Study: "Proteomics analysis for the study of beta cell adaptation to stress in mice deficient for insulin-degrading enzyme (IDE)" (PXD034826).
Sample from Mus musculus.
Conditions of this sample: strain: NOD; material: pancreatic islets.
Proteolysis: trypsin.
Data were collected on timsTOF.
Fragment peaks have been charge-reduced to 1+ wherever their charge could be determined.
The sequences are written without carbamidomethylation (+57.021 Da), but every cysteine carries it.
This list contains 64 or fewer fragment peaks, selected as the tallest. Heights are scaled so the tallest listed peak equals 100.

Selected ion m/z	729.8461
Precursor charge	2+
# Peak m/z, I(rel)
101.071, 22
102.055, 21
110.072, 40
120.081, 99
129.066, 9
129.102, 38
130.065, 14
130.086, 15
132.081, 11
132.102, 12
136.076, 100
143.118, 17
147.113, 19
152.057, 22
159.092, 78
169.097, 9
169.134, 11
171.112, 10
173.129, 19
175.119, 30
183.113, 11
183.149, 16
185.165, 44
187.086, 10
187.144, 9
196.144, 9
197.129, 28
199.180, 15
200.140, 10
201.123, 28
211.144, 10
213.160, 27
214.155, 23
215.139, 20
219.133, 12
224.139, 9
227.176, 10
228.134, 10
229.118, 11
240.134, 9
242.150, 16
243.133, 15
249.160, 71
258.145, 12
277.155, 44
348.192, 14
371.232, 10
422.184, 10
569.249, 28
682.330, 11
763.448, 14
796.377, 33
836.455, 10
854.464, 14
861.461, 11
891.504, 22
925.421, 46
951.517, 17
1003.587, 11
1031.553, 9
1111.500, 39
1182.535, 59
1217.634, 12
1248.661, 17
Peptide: LYAWENIFCSR
Posterior probability: 99%
Could also be: nothing close
Molecular formula: C67H95N17O18S
Calculated mass: 1457.6762 Da
Mass error: +1.0 ppm
Share of listed intensity explained: 48%
Cleavages seen: 8 of 10
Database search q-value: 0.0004
Peak assignments:
y1	175.119
y3	422.184
y4	569.249
y5	682.330
y6	796.377
y7	925.421
y8	1111.500
y9	1182.535
b2	277.155
b3	348.192
a2	249.160
internal NI-CO	200.140
internal NI	228.134
imm. E	102.055
imm. F	120.081
imm. Y	136.076
imm. W	159.092